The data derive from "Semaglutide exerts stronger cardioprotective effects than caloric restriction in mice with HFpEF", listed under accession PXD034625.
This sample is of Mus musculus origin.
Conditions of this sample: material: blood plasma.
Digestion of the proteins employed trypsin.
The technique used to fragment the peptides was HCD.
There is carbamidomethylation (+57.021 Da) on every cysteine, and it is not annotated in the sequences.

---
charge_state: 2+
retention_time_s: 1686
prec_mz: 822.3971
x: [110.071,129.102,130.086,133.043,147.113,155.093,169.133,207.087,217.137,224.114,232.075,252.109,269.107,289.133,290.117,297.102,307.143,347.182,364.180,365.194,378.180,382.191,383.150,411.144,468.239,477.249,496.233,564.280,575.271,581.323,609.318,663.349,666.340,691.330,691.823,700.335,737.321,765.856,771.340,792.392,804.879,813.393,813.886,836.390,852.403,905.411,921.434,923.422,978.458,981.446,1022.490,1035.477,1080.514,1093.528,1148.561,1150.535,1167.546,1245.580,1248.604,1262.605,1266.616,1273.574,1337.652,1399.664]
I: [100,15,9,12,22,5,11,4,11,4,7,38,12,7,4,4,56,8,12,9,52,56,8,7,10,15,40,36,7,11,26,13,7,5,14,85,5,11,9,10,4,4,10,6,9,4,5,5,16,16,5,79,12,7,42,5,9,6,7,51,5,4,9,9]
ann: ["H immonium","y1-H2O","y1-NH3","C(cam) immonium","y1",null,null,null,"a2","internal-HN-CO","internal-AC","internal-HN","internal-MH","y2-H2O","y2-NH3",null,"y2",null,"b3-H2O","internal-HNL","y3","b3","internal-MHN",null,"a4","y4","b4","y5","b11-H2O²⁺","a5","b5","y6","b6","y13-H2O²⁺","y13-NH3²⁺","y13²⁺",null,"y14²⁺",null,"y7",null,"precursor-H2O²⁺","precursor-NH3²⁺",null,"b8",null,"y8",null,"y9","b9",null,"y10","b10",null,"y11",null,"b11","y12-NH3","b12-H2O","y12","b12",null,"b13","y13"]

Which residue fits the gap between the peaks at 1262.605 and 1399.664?
That is a gap of 137.059, so it matches histidine (H) (residue mass 137.059).

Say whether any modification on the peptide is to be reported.
Negative.

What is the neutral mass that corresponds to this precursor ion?
Multiplying (m/z − 1.00728) by 2 gives a neutral mass of 1642.780 Da.

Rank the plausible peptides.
{"LMHNLGGEEVSVACK": "99%"}

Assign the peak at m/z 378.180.
Ion y3 is the peak at m/z 378.180: the last 3 residues (ACK), charge 1+.

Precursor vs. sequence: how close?
The m/z calculates to 822.3976, so the error is -0.6 ppm.

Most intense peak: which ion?
The ion at m/z 110.071 is H immonium, corresponding to the immonium ion of histidine.

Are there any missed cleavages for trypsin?
None present.